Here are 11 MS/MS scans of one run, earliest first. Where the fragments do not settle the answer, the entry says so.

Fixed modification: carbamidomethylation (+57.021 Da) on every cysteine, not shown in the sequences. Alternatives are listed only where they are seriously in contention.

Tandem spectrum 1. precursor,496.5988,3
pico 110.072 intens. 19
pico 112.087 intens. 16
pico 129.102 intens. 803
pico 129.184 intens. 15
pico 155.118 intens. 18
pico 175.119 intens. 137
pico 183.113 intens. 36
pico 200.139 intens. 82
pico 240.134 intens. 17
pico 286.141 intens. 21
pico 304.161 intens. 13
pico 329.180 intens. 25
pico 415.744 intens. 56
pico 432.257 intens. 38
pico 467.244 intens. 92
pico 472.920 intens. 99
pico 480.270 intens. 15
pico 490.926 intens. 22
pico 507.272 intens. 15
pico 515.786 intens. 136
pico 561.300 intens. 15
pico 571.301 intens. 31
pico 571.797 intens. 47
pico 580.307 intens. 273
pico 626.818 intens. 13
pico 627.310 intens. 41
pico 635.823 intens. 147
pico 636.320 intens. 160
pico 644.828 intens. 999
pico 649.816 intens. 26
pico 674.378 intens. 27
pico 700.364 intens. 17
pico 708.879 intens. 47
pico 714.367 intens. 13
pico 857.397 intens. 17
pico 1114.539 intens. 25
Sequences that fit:
* KAERELSEQIQ[+0.9840]R | 60%
Matched peaks:
  175.119 y1
  304.161 y2
  580.307 y9++
  644.828 y10++
  200.139 b2
  329.180 b3
  571.301 y9-H2O++
  571.797 y9-NH3++
  635.823 y10-H2O++
  636.320 y10-NH3++
  183.113 b2-NH3
  490.926 precursor-NH3+++
  112.087 imm. R-NH3

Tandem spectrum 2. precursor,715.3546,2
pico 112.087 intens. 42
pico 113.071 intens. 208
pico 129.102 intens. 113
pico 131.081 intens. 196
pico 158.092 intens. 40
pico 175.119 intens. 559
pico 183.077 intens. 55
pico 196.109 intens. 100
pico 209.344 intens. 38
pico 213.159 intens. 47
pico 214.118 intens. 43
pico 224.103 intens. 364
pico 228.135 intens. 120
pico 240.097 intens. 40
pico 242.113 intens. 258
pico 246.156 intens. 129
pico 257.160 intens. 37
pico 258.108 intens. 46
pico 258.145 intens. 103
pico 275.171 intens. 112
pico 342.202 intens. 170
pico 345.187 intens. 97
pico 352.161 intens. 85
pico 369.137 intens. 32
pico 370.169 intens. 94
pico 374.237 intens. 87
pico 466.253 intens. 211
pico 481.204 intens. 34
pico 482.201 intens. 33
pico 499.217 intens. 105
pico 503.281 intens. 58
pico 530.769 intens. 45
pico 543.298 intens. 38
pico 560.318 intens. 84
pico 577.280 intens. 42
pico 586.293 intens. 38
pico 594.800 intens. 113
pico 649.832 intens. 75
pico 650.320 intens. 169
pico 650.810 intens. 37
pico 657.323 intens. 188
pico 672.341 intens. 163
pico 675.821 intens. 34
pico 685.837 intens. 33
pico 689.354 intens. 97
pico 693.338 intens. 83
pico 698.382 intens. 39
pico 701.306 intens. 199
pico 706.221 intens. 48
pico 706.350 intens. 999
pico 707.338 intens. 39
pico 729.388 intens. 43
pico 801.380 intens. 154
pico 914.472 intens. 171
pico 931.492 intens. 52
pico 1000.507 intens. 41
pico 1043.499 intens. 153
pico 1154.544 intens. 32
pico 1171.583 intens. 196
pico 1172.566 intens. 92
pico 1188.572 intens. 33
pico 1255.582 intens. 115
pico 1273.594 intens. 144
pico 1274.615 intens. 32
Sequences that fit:
* [+42.0106]-AQQELEEQTRR | 85%
Calculated monoisotopic mass: 1428.6957 Da; Intensity explained: 61%; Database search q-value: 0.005; Organism: Homo sapiens
Matched peaks:
  175.119 y1
  560.318 y4
  345.187 y5++
  931.492 y7
  466.253 y7++
  530.769 y8++
  594.800 y9++
  242.113 b2
  370.169 b3
  499.217 b4
  1255.582 b10
  158.092 y1-NH3
  543.298 y4-NH3
  672.341 y5-NH3
  801.380 y6-NH3
  914.472 y7-NH3
  1043.499 y8-NH3
  1171.583 y9-NH3
  586.293 y9-NH3++
  649.832 y10-H2O++
  650.320 y10-NH3++
  224.103 b2-H2O
  352.161 b3-H2O
  481.204 b4-H2O
  214.118 a2
  706.350 precursor-H2O++
  240.097 internal-QE-H2O
  258.108 internal-QE
  112.087 imm. R-NH3

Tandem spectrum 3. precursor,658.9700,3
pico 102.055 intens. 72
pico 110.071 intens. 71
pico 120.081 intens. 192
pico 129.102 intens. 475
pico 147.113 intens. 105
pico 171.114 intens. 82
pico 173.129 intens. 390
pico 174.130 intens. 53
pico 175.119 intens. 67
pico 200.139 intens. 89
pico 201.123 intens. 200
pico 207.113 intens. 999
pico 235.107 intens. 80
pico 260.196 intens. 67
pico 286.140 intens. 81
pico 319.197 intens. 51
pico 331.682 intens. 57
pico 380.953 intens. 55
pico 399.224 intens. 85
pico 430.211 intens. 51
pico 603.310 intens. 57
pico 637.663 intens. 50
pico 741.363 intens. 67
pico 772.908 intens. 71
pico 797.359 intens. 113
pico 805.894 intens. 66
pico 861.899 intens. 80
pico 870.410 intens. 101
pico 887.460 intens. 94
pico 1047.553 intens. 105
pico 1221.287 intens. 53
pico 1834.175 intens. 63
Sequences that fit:
* SFEEEFGTASDKERVDK picked at isotope +1 | 90%
Calculated monoisotopic mass: 1972.9014 Da; Intensity explained: 59%; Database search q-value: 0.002; Organism: Homo sapiens
Matched peaks:
  147.113 y1
  1047.553 y9
  603.310 y11++
  741.363 y13++
  805.894 y14++
  870.410 y15++
  235.107 b2
  129.102 y1-H2O
  797.359 y14-NH3++
  861.899 y15-NH3++
  207.113 a2
  102.055 imm. E
  120.081 imm. F

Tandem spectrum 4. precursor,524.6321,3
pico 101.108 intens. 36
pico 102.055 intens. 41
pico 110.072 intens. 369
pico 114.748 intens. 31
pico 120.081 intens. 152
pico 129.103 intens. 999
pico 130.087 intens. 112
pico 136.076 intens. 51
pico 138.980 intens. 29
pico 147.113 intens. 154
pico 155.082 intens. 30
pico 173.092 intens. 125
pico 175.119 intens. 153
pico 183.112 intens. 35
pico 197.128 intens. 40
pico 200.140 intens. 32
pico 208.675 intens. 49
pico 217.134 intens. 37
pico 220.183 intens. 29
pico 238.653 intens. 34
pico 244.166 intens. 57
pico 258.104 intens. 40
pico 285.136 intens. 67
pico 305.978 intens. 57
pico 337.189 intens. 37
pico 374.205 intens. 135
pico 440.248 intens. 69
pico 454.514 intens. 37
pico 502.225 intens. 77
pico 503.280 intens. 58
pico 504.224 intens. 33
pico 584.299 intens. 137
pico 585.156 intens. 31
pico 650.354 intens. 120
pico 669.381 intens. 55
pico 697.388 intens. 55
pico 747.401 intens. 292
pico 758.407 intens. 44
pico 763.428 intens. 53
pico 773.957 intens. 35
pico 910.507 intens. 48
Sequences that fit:
* [+26.0157]-LGKDSGLKPFEQVK | 90%
Calculated monoisotopic mass: 1570.8719 Da; Intensity explained: 61%; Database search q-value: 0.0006; Organism: Homo sapiens
Matched peaks:
  147.113 y1
  503.280 y4
  650.354 y5
  747.401 y6
  374.205 y6++
  197.128 b2
  440.248 b4
  584.299 b6
  697.388 b7
  129.103 y1-H2O
  130.087 y1-NH3
  502.225 internal-PFEQ
  101.108 imm. K
  102.055 imm. E
  120.081 imm. F

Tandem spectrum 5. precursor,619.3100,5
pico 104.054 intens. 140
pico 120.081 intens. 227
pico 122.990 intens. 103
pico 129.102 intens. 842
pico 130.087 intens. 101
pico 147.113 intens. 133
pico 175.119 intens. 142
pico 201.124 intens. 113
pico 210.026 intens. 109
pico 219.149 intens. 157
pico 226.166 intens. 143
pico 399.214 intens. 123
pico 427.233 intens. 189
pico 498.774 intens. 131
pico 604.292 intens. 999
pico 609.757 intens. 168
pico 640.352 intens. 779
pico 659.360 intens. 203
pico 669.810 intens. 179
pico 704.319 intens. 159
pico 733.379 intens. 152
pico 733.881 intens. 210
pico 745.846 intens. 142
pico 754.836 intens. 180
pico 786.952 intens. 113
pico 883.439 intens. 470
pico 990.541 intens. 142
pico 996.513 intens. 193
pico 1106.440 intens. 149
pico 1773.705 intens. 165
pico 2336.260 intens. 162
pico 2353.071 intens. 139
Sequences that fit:
* KIAQNDHDLGDMSTVADPSVISHLFSHR picked at isotope +2 | 90%
Calculated monoisotopic mass: 3089.4989 Da; Intensity explained: 60%; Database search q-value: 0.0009; Organism: Homo sapiens
Matched peaks:
  175.119 y1
  399.214 y3
  659.360 y5
  883.439 y7
  498.774 y8++
  640.352 y11++
  427.233 y11+++
  733.379 y13++
  604.292 b11++
  669.810 b12++
  704.319 b13-H2O++
  754.836 b14-H2O++
  201.124 internal-TV
  104.054 imm. M
  120.081 imm. F
  733.881 y13++ 13C

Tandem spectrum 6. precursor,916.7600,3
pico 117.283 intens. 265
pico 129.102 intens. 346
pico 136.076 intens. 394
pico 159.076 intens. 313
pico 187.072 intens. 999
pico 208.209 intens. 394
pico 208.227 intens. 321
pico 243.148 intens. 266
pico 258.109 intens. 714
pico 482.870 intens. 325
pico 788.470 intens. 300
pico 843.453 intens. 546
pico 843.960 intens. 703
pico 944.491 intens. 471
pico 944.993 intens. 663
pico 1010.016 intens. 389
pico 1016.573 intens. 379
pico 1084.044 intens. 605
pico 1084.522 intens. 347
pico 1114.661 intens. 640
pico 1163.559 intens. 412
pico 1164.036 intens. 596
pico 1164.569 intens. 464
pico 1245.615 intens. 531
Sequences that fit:
* DAAYCFMSDHYLEVLREPAVFGR picked at isotope +2 | 90%
Calculated monoisotopic mass: 2745.2679 Da; Intensity explained: 49%; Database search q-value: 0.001; Organism: Homo sapiens
Matched peaks:
  843.453 y14++
  944.491 y16++
  1010.016 y17++
  1163.559 y19++
  187.072 b2
  258.109 b3
  159.076 a2
  136.076 imm. Y
  843.960 y14++ 13C
  944.993 y16++ 13C

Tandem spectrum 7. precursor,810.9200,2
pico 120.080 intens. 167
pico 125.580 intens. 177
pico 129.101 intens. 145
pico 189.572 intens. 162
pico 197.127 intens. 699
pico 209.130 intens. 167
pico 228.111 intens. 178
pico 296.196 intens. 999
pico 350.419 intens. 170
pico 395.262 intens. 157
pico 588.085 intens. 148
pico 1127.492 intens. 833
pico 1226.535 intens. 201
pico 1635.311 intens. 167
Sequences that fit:
* [+26.0157]-IGVVVGNCFGFVGNR | 40%
Matched peaks:
  1127.492 y10
  197.127 b2
  296.196 b3
  395.262 b4
  120.080 imm. F

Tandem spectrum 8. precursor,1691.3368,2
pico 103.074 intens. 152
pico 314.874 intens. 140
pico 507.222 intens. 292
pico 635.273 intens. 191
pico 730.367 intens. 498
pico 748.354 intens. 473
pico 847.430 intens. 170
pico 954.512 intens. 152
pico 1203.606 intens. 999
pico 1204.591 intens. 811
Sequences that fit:
* TATAASNLIEVFVDGQSVM[+15.9949]VEPGTTVLQACEK | 60%
Matched peaks:
  507.222 y4
  635.273 y5
  748.354 y6
  847.430 y7
  1203.606 y11
  730.367 b8

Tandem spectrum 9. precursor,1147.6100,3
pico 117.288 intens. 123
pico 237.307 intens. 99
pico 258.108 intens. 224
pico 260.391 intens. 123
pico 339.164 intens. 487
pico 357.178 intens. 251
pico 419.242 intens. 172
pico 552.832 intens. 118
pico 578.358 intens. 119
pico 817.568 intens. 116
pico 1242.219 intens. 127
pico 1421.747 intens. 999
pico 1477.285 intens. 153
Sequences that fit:
* EQVLQPVSAELLELDIREVYQPGSVLDFPR picked at isotope +1 | 55%
Matched peaks:
  419.242 y3
  1421.747 y25++
  258.108 b2
  357.178 b3
  1477.285 y26-NH3++
  339.164 b3-H2O

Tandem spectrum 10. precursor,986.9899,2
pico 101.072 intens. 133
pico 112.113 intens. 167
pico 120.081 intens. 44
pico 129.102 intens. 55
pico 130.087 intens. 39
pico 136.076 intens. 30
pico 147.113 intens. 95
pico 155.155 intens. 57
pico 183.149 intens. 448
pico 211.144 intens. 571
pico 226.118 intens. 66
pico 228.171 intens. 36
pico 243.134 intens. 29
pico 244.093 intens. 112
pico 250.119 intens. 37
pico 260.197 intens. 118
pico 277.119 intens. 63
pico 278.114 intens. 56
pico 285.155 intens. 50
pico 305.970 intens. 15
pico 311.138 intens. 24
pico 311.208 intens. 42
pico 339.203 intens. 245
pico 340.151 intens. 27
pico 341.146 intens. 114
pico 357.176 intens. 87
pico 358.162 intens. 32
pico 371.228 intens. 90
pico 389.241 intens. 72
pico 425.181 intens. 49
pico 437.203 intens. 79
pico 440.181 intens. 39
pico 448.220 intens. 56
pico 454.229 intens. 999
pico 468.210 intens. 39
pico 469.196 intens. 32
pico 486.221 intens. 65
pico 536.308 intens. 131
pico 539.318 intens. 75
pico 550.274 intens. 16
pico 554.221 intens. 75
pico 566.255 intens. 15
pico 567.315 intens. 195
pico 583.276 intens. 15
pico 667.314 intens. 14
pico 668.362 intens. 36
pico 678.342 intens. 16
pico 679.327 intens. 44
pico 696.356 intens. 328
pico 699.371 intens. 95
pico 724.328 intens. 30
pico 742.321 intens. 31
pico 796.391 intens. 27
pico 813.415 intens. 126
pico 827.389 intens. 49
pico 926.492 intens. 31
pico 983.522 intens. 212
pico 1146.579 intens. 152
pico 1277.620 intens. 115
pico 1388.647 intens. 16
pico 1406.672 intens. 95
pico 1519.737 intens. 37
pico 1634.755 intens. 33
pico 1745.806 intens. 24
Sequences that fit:
* [+26.0157]-IAQDLEMYGINYFEIK | 85%
Calculated monoisotopic mass: 1971.9652 Da; Intensity explained: 92%; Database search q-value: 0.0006; Organism: Homo sapiens
Matched peaks:
  147.113 y1
  260.197 y2
  389.241 y3
  536.308 y4
  699.371 y5
  813.415 y6
  926.492 y7
  983.522 y8
  1146.579 y9
  1277.620 y10
  1406.672 y11
  1519.737 y12
  1634.755 y13
  211.144 b2
  339.203 b3
  454.229 b4
  567.315 b5
  696.356 b6
  827.389 b7
  129.102 y1-H2O
  130.087 y1-NH3
  371.228 y3-H2O
  796.391 y6-NH3
  1388.647 y11-H2O
  1745.806 y14-NH3
  437.203 b4-NH3
  678.342 b6-H2O
  679.327 b6-NH3
  112.113 a1
  183.149 a2
  311.208 a3
  539.318 a5
  668.362 a6
  243.134 internal-LE
  244.093 internal-QD
  250.119 internal-NY-CO
  277.119 internal-FE
  278.114 internal-NY
  285.155 internal-GIN
  311.138 internal-YF
  340.151 internal-DLE-H2O
  357.176 internal-QDL
  358.162 internal-DLE
  425.181 internal-NYF
  440.181 internal-YFE
  448.220 internal-YGIN
  486.221 internal-QDLE
  554.221 internal-NYFE
  101.072 imm. Q
  120.081 imm. F
  136.076 imm. Y

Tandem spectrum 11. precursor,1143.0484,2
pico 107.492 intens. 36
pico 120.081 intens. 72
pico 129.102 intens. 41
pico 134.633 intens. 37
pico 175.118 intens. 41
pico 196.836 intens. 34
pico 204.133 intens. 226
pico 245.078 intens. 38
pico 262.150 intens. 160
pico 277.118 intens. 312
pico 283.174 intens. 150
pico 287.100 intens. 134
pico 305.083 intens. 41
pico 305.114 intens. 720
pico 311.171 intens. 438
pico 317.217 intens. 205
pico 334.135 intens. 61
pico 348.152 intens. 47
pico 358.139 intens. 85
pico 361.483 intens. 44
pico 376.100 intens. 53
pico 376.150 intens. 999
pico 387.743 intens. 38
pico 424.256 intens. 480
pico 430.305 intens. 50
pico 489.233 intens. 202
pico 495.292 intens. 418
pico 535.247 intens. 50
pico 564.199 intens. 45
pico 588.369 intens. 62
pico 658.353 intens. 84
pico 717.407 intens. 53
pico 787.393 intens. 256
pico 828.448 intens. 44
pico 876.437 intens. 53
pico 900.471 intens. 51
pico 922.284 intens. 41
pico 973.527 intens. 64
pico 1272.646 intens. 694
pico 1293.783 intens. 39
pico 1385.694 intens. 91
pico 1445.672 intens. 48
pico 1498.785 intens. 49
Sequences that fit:
* [+42.0106]-DFAIFGFDEDLQQEGTLLGK | 40%
Matched peaks:
  204.133 y2
  317.217 y3
  430.305 y4
  588.369 y6
  717.407 y7
  973.527 y9
  305.114 b2
  376.150 b3
  489.233 b4
  129.102 y1-H2O
  828.448 y8-NH3
  287.100 b2-H2O
  358.139 b3-H2O
  277.118 a2
  348.152 a3
  245.078 internal-DE
  120.081 imm. F

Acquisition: The sample under study is from Homo sapiens. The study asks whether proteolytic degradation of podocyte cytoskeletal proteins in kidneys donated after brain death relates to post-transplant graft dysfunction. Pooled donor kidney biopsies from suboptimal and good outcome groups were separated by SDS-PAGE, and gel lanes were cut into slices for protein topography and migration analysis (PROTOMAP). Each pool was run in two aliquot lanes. Conditions of this sample: run type: fraction series; material: kidney cortex biopsy, pooled; fraction: gel slice 10. Protein cleavage by trypsin. Instrument for these spectra: Q Exactive HF.